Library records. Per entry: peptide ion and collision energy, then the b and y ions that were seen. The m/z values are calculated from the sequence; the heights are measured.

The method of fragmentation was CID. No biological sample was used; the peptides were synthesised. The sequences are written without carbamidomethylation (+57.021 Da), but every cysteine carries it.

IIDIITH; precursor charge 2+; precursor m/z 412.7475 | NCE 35
227.18 ... 0.32 <b2>
257.12 ... 0.02 <y2>
342.20 ... 0.09 <b3>
356.21 ... 0.02 <y6(2+)>
370.21 ... 0.07 <y3>
455.29 ... 0.03 <b4>
483.29 ... 0.07 <y4>
568.37 ... 0.01 <b5>
598.32 ... 1.00 <y5>
711.40 ... 0.05 <y6>

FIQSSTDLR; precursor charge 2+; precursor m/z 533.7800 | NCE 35
175.12 ... 0.06 <y1>
261.16 ... 0.25 <b2>
288.20 ... 0.30 <y2>
389.22 ... 0.24 <b3>
403.23 ... 0.45 <y3>
460.25 ... 0.07 <y8(2+)>
476.25 ... 0.13 <b4>
504.28 ... 0.12 <y4>
563.28 ... 0.04 <b5>
591.31 ... 0.16 <y5>
664.33 ... 0.03 <b6>
678.34 ... 0.63 <y6>
779.36 ... 0.12 <b7>
806.40 ... 1.00 <y7>
892.44 ... 0.06 <b8>
919.48 ... 0.07 <y8>

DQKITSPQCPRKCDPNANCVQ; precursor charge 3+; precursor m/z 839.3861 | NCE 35
485.27 ... 0.15 <b4>
586.32 ... 0.05 <b5>
656.33 ... 0.05 <b11(2+)>
673.35 ... 0.05 <b6>
729.83 ... 0.05 <y12(2+)>
770.40 ... 0.05 <b7>
800.39 ... 0.15 <b13(2+)>
802.35 ... 0.50 <y7>
809.85 ... 0.05 <y13(2+)>
857.90 ... 0.60 <b14(2+)>
922.40 ... 0.20 <y15(2+)>
965.92 ... 0.25 <y16(2+)>
998.97 ... 0.10 <b17(2+)>
1016.44 ... 1.00 <y17(2+)>
1055.99 ... 0.10 <b18(2+)>
1072.99 ... 0.40 <y18(2+)>
1136.01 ... 0.10 <b19(2+)>
1137.03 ... 0.25 <y19(2+)>
1185.54 ... 0.35 <b20(2+)>

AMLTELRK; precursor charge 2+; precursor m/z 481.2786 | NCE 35
147.11 ... 0.04 <y1>
203.08 ... 0.33 <b2>
303.21 ... 0.05 <y2>
316.17 ... 0.09 <b3>
323.70 ... 0.08 <y5(2+)>
380.24 ... 0.89 <y6(2+)>
408.23 ... 0.03 <b7(2+)>
416.30 ... 0.27 <y3>
417.22 ... 0.13 <b4>
445.76 ... 0.37 <y7(2+)>
545.34 ... 0.32 <y4>
546.26 ... 0.10 <b5>
646.39 ... 1.00 <y5>
759.47 ... 0.74 <y6>
815.44 ... 0.24 <b7>

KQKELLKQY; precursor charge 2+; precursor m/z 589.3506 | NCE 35
182.08 ... 0.01 <y1>
257.16 ... 0.05 <b2>
257.65 ... 0.01 <b4(2+)>
310.14 ... 0.15 <y2>
370.74 ... 0.03 <b6(2+)>
385.26 ... 0.03 <b3>
434.78 ... 0.16 <b7(2+)>
438.23 ... 0.21 <y3>
498.81 ... 1.00 <b8(2+)>
514.30 ... 0.03 <b4>
525.30 ... 0.18 <y8(2+)>
551.32 ... 0.10 <y4>
627.38 ... 0.08 <b5>
664.40 ... 0.08 <y5>
740.47 ... 0.37 <b6>
793.45 ... 0.09 <y6>
868.56 ... 0.53 <b7>
921.54 ... 0.20 <y7>
1049.60 ... 0.12 <y8>

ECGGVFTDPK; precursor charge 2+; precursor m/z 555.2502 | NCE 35
244.17 ... 0.30 <y2>
290.08 ... 0.03 <b2>
359.19 ... 0.12 <y3>
410.71 ... 0.01 <y8(2+)>
460.24 ... 0.24 <y4>
490.73 ... 0.01 <y9(2+)>
503.19 ... 0.02 <b5>
607.31 ... 1.00 <y5>
650.26 ... 0.02 <b6>
706.38 ... 0.07 <y6>
763.40 ... 0.04 <y7>
820.42 ... 0.25 <y8>
866.33 ... 0.16 <b8>

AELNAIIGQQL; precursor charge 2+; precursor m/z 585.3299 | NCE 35
201.09 ... 0.02 <b2>
260.16 ... 0.10 <y2>
314.17 ... 0.07 <b3>
388.22 ... 0.01 <y3>
428.21 ... 0.09 <b4>
445.24 ... 0.45 <y4>
499.25 ... 0.15 <b5>
558.32 ... 1.00 <y5>
612.34 ... 0.72 <b6>
671.41 ... 0.17 <y6>
725.42 ... 0.55 <b7>
742.45 ... 0.06 <y7>
782.44 ... 0.02 <b8>
856.49 ... 0.06 <y8>
910.50 ... 0.08 <b9>
1038.56 ... 0.04 <b10>

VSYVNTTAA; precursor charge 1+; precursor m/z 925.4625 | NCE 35
350.17 ... 0.01 <b3>
449.24 ... 0.04 <b4>
477.23 ... 0.08 <y5>
563.28 ... 0.08 <b5>
576.30 ... 0.05 <y6>
664.33 ... 0.15 <b6>
739.36 ... 0.11 <y7>
765.38 ... 0.32 <b7>
836.41 ... 1.00 <b8>

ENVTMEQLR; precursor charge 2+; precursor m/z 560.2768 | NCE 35
175.12 ... 0.08 <y1>
244.09 ... 0.11 <b2>
288.20 ... 0.16 <y2>
343.16 ... 0.11 <b3>
389.20 ... 0.06 <y6(2+)>
416.26 ... 0.34 <y3>
438.73 ... 0.10 <y7(2+)>
444.21 ... 0.05 <b4>
545.30 ... 1.00 <y4>
575.25 ... 0.05 <b5>
676.34 ... 0.61 <y5>
704.29 ... 0.03 <b6>
777.39 ... 1.00 <y6>
832.35 ... 0.03 <b7>
876.46 ... 0.16 <y7>
945.43 ... 0.04 <b8>

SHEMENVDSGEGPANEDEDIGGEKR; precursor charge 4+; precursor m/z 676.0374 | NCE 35
330.20 ... 0.02 <y6(2+)>
364.64 ... 0.01 <b6(2+)>
414.17 ... 0.10 <b7(2+)>
471.68 ... 0.07 <b8(2+)>
477.22 ... 0.12 <y13(3+)>
485.18 ... 0.02 <b4>
496.23 ... 0.17 <y14(3+)>
515.20 ... 0.06 <b9(2+)>
539.24 ... 0.03 <y15(3+)>
543.71 ... 0.02 <b10(2+)>
546.30 ... 0.01 <y5>
558.25 ... 0.07 <y16(3+)>
574.26 ... 0.01 <y10(2+)>
587.26 ... 0.22 <y17(3+)>
608.23 ... 0.22 <b11(2+)>
614.22 ... 0.05 <b5>
625.60 ... 0.14 <y18(3+)>
631.29 ... 0.04 <y11(2+)>
636.74 ... 0.22 <b12(2+)>
658.63 ... 0.04 <y19(3+)>
659.38 ... 0.03 <y6>
715.33 ... 0.54 <y13(2+)>
728.27 ... 0.12 <b6>
743.84 ... 1.00 <y14(2+)>
777.81 ... 0.01 <b15(2+)>
808.36 ... 0.24 <y15(2+)>
827.34 ... 0.15 <b7>
836.87 ... 0.26 <y16(2+)>
872.04 ... 0.01 <y24(3+)>
880.39 ... 0.26 <y17(2+)>
937.90 ... 0.31 <y18(2+)>
942.36 ... 0.06 <b8>
1029.39 ... 0.03 <b9>
1086.42 ... 0.01 <b10>
1215.46 ... 0.01 <b11>

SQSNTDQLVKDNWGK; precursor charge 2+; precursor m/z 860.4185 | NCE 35
303.13 ... 0.04 <b3>
390.21 ... 0.14 <y3>
417.17 ... 0.02 <b4>
504.26 ... 0.35 <y4>
518.22 ... 0.05 <b5>
544.30 ... 0.04 <y9(2+)>
601.81 ... 0.08 <y10(2+)>
619.28 ... 0.47 <y5>
633.25 ... 0.15 <b6>
652.34 ... 0.05 <y11(2+)>
665.82 ... 0.01 <b12(2+)>
709.36 ... 0.18 <y12(2+)>
747.38 ... 1.00 <y6>
752.87 ... 0.86 <y13(2+)>
758.85 ... 0.10 <b13(2+)>
761.31 ... 0.06 <b7>
787.37 ... 0.07 <b14(2+)>
816.90 ... 0.10 <y14(2+)>
846.45 ... 0.54 <y7>
874.39 ... 0.07 <b8>
959.53 ... 0.31 <y8>
973.46 ... 0.19 <b9>
1087.59 ... 0.51 <y9>
1101.55 ... 0.05 <b10>
1202.62 ... 0.24 <y10>
1216.58 ... 0.44 <b11>
1303.66 ... 0.16 <y11>
1330.62 ... 0.14 <b12>
1417.71 ... 0.05 <y12>
1504.74 ... 0.17 <y13>
1516.70 ... 0.17 <b13>
1573.72 ... 0.04 <b14>